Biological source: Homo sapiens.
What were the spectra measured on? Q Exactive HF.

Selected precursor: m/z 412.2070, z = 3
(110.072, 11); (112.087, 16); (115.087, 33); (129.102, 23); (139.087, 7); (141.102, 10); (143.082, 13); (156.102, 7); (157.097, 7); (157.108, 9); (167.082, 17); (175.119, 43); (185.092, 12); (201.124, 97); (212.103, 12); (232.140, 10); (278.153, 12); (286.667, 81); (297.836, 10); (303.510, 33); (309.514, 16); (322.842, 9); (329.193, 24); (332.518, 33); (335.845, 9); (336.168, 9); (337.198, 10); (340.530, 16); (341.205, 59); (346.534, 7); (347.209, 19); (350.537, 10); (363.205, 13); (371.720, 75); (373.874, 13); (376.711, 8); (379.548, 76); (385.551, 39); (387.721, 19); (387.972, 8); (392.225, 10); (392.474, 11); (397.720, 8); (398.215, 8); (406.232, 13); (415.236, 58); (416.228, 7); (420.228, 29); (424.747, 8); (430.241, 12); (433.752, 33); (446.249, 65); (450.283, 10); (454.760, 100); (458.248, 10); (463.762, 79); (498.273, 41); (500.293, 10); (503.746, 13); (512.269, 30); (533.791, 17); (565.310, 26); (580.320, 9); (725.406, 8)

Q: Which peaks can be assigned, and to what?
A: 175.119 (y1 +R); 232.140 (y2 +G); 286.667 (y5++ +PSR); 503.746 (y8++ +PRT(ph)); 336.168 (y8+++); 157.108 (y1-H2O); 458.248 (y4-NH3); 278.153 (y5-NH3++); 406.232 (y7-H3PO4++); 454.760 (y8-H3PO4++); 565.310 (b5-H3PO4); 201.124 (a2); 379.548 (prec-H3PO4+++); 398.215 (int(PSRG)); 112.087 (immonium R-NH3)

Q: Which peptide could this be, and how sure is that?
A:
1. DIPRT(ph)PSRGR - 98%